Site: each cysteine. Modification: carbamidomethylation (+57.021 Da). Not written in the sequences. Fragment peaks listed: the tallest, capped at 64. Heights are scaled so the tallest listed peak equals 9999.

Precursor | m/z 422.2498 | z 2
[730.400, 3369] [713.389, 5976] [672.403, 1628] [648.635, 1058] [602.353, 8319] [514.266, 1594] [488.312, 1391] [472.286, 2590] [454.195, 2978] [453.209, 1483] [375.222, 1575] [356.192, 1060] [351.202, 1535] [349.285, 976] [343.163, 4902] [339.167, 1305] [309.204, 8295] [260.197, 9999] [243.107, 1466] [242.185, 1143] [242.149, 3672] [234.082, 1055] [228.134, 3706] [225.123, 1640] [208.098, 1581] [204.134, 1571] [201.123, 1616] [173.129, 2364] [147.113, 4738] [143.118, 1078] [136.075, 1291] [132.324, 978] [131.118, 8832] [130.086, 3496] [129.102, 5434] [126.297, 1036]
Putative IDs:
1. LQNLDLK (prob. 0.99)
Molecular formula: C37H66N10O12
Bonds covered: 6 of 6
Specificity: one end was not made by the enzyme
Peak identities: 129.102: y1-H2O, 130.086: y1-NH3, 147.113: y1, 225.123: b2-NH3, 228.134: int. NL, 242.149: b2, 242.185: y2-H2O, 243.107: int. QN, 260.197: y2, 339.167: b3-NH3, 343.163: int. NLD, 356.192: b3, 375.222: y3, 488.312: y4, 602.353: y5, 713.389: y6-NH3, 730.400: y6

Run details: The study's record names Physcomitrium patens and Arabidopsis thaliana. The digest was prepared with trypsin. Tandem mass spectra were obtained on Q Exactive.